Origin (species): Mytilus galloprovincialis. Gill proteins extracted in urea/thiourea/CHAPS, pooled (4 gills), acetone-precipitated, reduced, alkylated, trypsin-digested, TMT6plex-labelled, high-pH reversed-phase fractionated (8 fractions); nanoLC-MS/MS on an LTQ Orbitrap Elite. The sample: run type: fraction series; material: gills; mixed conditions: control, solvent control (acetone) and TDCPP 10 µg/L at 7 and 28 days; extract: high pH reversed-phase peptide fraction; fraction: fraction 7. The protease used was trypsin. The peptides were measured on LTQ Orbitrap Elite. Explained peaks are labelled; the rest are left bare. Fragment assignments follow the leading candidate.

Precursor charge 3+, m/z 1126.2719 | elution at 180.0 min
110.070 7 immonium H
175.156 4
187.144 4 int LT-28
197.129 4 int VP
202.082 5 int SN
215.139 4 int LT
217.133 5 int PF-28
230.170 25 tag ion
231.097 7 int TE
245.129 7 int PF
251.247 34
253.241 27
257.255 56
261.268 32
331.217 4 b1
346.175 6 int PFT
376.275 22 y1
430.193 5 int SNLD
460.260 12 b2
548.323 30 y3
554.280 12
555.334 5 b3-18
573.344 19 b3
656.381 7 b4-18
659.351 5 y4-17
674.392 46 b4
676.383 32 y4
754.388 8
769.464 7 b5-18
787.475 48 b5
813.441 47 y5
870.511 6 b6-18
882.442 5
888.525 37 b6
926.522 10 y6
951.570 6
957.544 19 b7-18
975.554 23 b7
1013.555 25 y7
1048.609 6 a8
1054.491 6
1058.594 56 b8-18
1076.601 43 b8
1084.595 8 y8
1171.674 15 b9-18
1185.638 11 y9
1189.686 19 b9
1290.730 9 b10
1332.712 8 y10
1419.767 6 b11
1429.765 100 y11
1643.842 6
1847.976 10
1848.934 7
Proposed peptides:
#1 [TMT6plex]-TELTLTSTITESNLDVPFTASLHQGDK[TMT6plex] (99%)
Modified residues: a TMT 6/10/11-plex tag on the N-terminus and a TMT 6/10/11-plex tag on K27; Formula: C142[13C]8H244N34[15N]2O51; Monoisotopic mass: 3375.7815 Da; Explained intensity: 78%; Cleavages seen: 21 of 26; Protein match: Beta/gamma crystallin 'Greek key' domain-containing protein (MGAL_10B016810, A0A8B6BM26); Position in protein: 321-347